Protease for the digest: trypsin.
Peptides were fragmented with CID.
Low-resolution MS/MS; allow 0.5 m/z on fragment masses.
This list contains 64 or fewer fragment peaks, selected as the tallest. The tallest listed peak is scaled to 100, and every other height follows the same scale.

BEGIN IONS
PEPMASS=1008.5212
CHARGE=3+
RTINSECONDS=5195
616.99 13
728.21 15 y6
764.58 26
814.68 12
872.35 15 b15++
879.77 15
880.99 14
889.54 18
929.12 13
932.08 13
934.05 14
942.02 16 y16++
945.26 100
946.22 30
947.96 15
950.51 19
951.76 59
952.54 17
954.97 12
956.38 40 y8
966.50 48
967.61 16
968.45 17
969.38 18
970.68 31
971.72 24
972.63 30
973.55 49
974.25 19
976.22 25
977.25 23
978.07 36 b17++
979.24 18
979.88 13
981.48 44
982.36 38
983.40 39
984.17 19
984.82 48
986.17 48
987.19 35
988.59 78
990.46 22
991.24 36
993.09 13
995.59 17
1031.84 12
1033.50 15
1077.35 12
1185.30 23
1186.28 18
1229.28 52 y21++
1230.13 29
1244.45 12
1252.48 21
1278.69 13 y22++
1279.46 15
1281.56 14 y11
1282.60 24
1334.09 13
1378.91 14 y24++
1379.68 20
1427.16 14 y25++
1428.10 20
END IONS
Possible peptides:
#1 [Carbamidomethyl]-LPAEVSPINYSLC[Carbamidomethyl]LKPDLLDFTFEGK 30%
#2 anything else 70%
Observed mass: 3022.542 Da